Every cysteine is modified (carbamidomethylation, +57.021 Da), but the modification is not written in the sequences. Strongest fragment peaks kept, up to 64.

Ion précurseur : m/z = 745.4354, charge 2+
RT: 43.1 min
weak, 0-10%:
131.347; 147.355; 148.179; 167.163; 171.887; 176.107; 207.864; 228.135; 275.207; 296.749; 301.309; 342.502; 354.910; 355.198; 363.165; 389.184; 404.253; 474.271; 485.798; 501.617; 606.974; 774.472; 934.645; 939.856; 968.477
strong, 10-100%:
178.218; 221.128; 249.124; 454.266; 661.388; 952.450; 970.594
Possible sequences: {"FTGTLPVLSGISGLK": 0.90}
Modifications: none
Calculated mass: 1488.8552 Da
Error: +0.7 ppm
Residues the ladder does not order: F1-T2, G3-L5, P6-V7, S9-I11, S12-K15
Explained peaks: 970.594 [y10] | 221.128 [a2] | 661.388 [y7] | 249.124 [b2] | 454.266 [PVLSG internal] | 774.472 [y8] | 389.184 [b4-H2O] | 404.253 [y4] | 485.798 [y10 2+]

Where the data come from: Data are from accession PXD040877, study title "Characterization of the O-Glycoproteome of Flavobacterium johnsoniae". organism=Flavobacterium johnsoniae UW101. Experimental condition: strain: UW101; extract: SDS-PAGE gel bands, trypsin digest. Proteins were subjected to digestion with trypsin. Instrument for these spectra: Orbitrap Fusion Lumos.